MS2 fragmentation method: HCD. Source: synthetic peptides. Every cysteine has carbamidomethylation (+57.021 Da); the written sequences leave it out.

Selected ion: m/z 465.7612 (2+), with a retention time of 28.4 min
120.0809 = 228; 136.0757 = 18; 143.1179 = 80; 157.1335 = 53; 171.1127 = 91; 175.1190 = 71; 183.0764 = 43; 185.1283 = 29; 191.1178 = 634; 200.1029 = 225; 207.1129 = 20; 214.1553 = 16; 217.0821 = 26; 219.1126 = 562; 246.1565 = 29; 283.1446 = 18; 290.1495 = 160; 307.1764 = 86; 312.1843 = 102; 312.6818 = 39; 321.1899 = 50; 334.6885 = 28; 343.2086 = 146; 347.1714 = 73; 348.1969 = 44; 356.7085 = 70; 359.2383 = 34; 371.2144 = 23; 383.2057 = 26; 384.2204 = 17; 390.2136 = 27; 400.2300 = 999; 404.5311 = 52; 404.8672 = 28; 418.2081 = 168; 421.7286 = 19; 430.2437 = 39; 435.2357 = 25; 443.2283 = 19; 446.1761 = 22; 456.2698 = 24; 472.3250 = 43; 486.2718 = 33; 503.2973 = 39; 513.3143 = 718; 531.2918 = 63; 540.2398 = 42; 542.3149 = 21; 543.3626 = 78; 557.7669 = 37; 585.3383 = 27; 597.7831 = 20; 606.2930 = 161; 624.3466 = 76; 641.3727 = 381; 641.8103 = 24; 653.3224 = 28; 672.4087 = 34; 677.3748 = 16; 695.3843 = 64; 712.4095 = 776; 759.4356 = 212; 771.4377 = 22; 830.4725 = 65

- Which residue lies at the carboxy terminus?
  R = arginine.

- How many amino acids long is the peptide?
  The peptide has 9 residues.

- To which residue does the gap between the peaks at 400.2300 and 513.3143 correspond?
  gap=113.0843; residue=leucine or isoleucine (L/I); residue mass=113.0841

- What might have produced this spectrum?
  AFAQIGPAR
Match probability: 99%
Competing matches: none close

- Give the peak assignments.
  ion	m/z
Imm-F	120.0809
int(IG-CO)	143.1179
int(IG)	171.1127
y(1)	175.1190
a(2)	191.1178
int(AQ)	200.1029
b(2)	219.1126
y(2)	246.1565
b(3)	290.1495
y(6)(2+)	321.1899
y(3)	343.2086
int(FAQ)	347.1714
y(7)-NH3(2+)	348.1969
y(7)(2+)	356.7085
y(4)-NH3	383.2057
a(4)	390.2136
y(4)	400.2300
b(4)	418.2081
y(8)-NH3(2+)	421.7286
y(8)(2+)	430.2437
a(5)	503.2973
y(5)	513.3143
b(5)	531.2918
y(6)-NH3	624.3466
y(6)	641.3727
y(7)-NH3	695.3843
y(7)	712.4095

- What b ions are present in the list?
  b2, b3, b4 and b5.

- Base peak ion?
  m/z 400.2300 corresponds to y(4), i.e. the last 4 residues (GPAR), charge 1+.

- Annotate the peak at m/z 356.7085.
  At m/z 356.7085: y(7)(2+), corresponding to the last 7 residues (AQIGPAR), charge 2+.

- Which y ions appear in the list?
  y1, y2, y3, y4, y5, y6, y7 and y8.